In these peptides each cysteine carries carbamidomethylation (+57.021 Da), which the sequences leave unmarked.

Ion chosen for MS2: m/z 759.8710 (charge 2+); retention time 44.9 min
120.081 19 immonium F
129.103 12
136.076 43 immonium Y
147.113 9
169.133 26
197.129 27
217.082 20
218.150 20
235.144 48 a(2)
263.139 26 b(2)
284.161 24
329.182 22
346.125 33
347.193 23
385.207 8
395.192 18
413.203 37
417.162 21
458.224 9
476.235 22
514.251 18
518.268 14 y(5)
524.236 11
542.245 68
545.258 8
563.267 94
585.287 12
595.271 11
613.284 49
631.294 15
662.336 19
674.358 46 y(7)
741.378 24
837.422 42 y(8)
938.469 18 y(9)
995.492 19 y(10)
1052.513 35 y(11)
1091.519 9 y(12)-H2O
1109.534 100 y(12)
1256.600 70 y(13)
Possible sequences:
1. VYFGGGTYGVNAASR (very high, 99%)
Mods: none; Chemical formula: C68H99N19O21; Theoretical neutral mass: 1517.7263 Da; Bonds covered: 8 of 14; Measured neutral mass: 1517.727 Da; Residues whose order the peaks leave open: V1-Y2, G9-V10, N11-R15

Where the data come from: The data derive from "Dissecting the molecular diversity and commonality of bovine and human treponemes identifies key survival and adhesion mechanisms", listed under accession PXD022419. The sample: organism: Treponema phagedenis; material: cell pellet. The peptides result from digestion with trypsin. Measured on Q Exactive.